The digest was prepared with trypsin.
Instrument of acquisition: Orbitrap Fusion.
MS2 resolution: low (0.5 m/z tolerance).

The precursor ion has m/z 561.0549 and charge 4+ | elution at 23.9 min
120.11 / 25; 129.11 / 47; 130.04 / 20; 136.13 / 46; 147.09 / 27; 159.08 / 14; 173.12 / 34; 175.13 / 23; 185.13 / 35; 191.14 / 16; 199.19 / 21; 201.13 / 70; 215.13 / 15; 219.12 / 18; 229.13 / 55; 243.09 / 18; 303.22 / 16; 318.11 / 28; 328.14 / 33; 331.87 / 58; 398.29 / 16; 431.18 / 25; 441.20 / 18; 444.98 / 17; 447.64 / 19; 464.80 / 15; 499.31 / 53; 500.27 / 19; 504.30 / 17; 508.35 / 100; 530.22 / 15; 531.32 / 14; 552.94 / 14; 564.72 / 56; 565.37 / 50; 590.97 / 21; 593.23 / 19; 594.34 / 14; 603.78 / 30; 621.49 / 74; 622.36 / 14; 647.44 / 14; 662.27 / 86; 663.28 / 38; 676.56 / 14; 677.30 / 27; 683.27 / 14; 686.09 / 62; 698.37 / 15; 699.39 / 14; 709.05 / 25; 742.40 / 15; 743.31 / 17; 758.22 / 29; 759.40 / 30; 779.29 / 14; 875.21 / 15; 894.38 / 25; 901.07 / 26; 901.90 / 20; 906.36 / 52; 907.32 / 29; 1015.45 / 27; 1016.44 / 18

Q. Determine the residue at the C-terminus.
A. Arginine, symbol R.

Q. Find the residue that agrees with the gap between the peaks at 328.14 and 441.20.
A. A gap of 113.06 fits leucine or isoleucine (L/I), residue mass 113.08.

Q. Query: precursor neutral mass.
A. 2240.190 Da, which is the difference m/z − 1.00728 multiplied by 4.

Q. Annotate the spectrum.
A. 508.35 y9^2+ | 621.49 y11^2+ | 201.13 a2 | 686.09 y12^2+ | 564.72 y10^2+ | 229.13 b2 | 499.31 y4 | 328.14 b3 | 758.22 b7 | 1015.45 y9 | 901.07 y16^2+ | 175.13 y1 | 500.27 y4 iso1 | 1016.44 y9 iso1 | 441.20 b4 | 303.22 y2 | 698.37 y6 | 742.40 y13^2+ | 464.80 y8^2+

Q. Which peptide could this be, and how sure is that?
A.
1) VEVISDDIELISDDAKPVKR [0.99]